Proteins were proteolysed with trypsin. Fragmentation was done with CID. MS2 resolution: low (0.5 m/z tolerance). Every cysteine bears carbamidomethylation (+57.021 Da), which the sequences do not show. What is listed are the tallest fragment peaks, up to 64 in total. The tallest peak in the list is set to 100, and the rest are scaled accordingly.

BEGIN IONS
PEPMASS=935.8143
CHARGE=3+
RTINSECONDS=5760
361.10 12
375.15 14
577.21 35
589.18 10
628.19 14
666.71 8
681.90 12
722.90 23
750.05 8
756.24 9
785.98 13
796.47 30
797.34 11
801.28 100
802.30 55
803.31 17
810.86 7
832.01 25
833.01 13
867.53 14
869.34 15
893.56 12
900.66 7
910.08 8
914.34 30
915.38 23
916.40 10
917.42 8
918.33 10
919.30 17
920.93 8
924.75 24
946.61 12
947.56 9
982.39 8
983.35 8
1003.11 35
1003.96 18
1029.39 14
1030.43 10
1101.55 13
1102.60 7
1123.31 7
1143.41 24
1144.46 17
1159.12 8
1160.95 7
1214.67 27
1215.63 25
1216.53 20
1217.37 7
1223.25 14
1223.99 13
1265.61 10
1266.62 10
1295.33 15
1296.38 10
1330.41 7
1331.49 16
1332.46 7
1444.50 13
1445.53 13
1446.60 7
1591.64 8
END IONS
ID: SSADPGLQILDYALFANDLPSEIVEK
Certainty: 99%
Error: +3.2 ppm
Share of listed intensity explained: 55%
Backbone bonds with an ion: 14 of 25
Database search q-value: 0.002
Specificity: one end was not made by the enzyme
Order not fixed by the main ion series: S1-D4, P5-L7, D11-A13, P20-I23, E25-K26
Labelled peaks:
mz,ion
375.15,y3
801.28,y7
914.34,y8
1029.39,y9
1143.41,y10
1223.25,y22++
361.10,b4
628.19,b7
756.24,b8
869.34,b9
982.39,b10
1331.49,b13
666.71,b13++
1444.50,b14
722.90,b14++
1591.64,b15
796.47,b15++
832.01,b16++
946.61,b18++
1003.11,b19++
1265.61,b24++
802.30,y7 iso1
915.38,y8 iso1
1030.43,y9 iso1
1144.46,y10 iso1
1332.46,b13 iso1
1445.53,b14 iso1